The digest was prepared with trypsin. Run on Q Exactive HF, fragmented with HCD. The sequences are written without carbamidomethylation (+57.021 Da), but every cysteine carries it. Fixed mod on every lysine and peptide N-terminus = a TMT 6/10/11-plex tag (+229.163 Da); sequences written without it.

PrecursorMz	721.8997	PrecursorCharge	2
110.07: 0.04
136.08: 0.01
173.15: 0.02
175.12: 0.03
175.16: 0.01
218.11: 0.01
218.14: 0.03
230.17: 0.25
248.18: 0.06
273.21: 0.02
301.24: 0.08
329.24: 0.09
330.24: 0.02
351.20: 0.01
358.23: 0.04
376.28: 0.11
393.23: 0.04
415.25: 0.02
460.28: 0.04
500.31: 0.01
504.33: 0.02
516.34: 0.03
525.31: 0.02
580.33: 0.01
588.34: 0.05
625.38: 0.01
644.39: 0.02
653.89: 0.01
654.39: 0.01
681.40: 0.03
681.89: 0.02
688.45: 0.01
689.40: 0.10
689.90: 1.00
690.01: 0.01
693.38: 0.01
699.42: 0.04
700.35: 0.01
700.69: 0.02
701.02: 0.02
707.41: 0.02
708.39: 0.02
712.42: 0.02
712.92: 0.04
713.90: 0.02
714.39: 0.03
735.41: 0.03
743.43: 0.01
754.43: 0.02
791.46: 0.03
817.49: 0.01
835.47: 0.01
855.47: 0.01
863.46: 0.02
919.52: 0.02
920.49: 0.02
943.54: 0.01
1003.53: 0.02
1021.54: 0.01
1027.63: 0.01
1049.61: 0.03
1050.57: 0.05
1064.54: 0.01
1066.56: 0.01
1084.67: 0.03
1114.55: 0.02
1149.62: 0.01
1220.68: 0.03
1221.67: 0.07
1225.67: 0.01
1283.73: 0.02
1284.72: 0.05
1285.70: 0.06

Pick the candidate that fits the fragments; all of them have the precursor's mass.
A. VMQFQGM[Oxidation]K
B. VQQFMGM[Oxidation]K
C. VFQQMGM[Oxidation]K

A; VMQFQGM[Oxidation]K.

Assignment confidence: 99%
Ion assignments: 230.17 (intact tag); 301.24 (a1); 329.24 (b1); 376.28 (y1); 460.28 (b2); 516.34 (y3-64); 580.33 (y3); 588.34 (b3); 644.39 (y4-64); 689.90 (precursor-64^2); 707.41 (a4); 708.39 (y4); 735.41 (b4); 791.46 (y5-64); 835.47 (a5); 855.47 (y5); 863.46 (b5); 919.52 (y6-64); 920.49 (b6); 1003.53 (b7-64); 1050.57 (y7-64); 1114.55 (y7)